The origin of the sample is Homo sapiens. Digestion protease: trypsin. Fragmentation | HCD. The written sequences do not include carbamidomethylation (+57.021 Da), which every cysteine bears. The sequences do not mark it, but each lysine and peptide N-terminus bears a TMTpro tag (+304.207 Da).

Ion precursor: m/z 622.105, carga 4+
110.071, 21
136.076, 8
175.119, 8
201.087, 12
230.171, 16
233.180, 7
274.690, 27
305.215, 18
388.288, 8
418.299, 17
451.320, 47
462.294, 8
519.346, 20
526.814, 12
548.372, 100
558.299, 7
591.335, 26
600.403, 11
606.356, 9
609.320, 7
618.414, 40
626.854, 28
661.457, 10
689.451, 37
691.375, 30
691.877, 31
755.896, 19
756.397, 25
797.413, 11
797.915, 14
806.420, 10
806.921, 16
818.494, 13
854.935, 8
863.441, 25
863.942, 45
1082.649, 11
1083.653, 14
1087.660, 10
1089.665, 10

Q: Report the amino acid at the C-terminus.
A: The residue is lysine (K).

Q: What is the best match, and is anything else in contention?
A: EGKEEAEETNVLPK
How sure: 99%

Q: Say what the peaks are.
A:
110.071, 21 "unassigned"
136.076, 8 "unassigned"
175.119, 8 "unassigned"
201.087, 12 "internal-EA"
230.171, 16 "unassigned"
233.180, 7 "unassigned"
274.690, 27 "y2++"
305.215, 18 "intact tag"
388.288, 8 "unassigned"
418.299, 17 "unassigned"
451.320, 47 "y1+"
462.294, 8 "b3++"
519.346, 20 "unassigned"
526.814, 12 "b4++"
548.372, 100 "y2+"
558.299, 7 "unassigned"
591.335, 26 "b5++"
600.403, 11 "unassigned"
606.356, 9 "unassigned"
609.320, 7 "unassigned"
618.414, 40 "unassigned"
626.854, 28 "b6++"
661.457, 10 "y3+"
689.451, 37 "unassigned"
691.375, 30 "b7++"
691.877, 31 "b7++ isotope"
755.896, 19 "b8++"
756.397, 25 "b8++ isotope"
797.413, 11 "b9-H2O++"
797.915, 14 "b9-H2O++ isotope"
806.420, 10 "b9++"
806.921, 16 "b9++ isotope"
818.494, 13 "unassigned"
854.935, 8 "b10-NH3++"
863.441, 25 "b10++"
863.942, 45 "b10++ isotope"
1082.649, 11 "unassigned"
1083.653, 14 "unassigned"
1087.660, 10 "unassigned"
1089.665, 10 "unassigned"

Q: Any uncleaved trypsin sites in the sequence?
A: Total missed: 1 (after K3).

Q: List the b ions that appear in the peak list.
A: b3, b4, b5, b6, b7, b8, b9 and b10.